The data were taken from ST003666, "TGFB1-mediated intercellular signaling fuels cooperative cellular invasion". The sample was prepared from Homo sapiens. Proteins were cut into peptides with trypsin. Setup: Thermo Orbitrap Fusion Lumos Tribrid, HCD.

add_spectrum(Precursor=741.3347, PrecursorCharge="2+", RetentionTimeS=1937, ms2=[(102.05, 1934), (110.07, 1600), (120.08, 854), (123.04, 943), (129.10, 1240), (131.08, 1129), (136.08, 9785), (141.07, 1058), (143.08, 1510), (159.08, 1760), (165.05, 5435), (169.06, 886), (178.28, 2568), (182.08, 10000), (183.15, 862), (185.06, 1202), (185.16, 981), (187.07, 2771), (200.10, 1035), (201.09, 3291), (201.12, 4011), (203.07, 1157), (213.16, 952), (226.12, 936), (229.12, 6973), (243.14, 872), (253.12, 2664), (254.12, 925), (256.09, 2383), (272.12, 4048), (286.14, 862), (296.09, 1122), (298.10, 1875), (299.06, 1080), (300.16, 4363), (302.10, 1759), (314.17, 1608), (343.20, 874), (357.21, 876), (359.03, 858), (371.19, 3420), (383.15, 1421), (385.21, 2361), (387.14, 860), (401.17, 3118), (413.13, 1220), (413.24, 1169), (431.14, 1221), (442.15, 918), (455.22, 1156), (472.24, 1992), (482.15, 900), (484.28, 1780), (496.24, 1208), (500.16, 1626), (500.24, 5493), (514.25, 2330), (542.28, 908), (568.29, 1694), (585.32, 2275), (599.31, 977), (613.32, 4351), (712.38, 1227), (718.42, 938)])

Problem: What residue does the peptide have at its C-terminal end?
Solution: Y (tyrosine).

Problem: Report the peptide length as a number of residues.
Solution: Its length is 14 residues.

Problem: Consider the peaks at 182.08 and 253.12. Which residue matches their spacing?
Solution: With a residue mass of 71.04, alanine (A) matches the gap of 71.04.

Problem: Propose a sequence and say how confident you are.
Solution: VEAAEIVEGEDSAY
Certainty: 99%

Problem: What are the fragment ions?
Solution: y1 at 182.08, imm. Y at 136.08, b2 at 229.12, b5 at 500.24, b3 at 300.16, b6 at 613.32, int EAA at 272.12, a2 at 201.12, b4 at 371.19, int EAAE at 401.17, y2 at 253.12, int AAEI at 385.21, a6 at 585.32, a5 at 472.24, imm. E at 102.05, int GED at 302.10, int AEI at 314.17, b7 at 712.38, int EGED at 431.14, int AEIV at 413.24, a4 at 343.20, int VEG at 286.14

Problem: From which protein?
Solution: Filamin-C (FLNC, Q14315), residues 2261 to 2274.

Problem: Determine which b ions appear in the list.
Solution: b2, b3, b4, b5, b6 and b7.

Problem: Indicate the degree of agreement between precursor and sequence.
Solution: The deviation from the calculated m/z of 741.3357 is -1.4 ppm.

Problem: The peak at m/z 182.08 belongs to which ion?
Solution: For m/z 182.08, the assignment is y1: the last residue (Y), charge 1+.